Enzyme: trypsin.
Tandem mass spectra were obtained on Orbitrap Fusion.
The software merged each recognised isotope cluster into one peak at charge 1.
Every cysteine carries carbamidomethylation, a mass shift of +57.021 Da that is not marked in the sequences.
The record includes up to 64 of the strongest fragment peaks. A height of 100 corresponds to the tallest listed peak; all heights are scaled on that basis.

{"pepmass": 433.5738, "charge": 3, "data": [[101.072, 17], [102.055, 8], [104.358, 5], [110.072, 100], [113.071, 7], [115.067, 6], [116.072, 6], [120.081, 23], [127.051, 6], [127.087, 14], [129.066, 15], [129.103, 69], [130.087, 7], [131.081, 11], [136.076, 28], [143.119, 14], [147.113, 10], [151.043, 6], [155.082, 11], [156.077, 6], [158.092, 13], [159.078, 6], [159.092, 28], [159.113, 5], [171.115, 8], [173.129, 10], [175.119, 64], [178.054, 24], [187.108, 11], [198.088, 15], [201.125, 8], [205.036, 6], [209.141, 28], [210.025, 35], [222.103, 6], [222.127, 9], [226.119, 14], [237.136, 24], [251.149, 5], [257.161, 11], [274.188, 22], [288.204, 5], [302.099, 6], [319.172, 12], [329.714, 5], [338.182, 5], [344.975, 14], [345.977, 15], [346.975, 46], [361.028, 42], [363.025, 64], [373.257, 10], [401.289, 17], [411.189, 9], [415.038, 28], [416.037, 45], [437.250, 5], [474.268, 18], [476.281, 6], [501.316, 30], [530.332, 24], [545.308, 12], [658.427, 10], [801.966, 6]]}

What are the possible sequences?
HVTTSDKELLR
Certainty: 0.99
Other candidates: none

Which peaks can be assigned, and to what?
{"175.12": "y1", "288.20": "y2", "401.29": "y3", "530.33": "y4", "658.43": "y5", "329.71": "y5++", "237.14": "b2", "338.18": "b3", "158.09": "y1-NH3", "209.14": "a2", "102.06": "immonium E", "110.07": "immonium H"}

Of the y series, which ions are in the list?
y1, y2, y3, y4 and y5.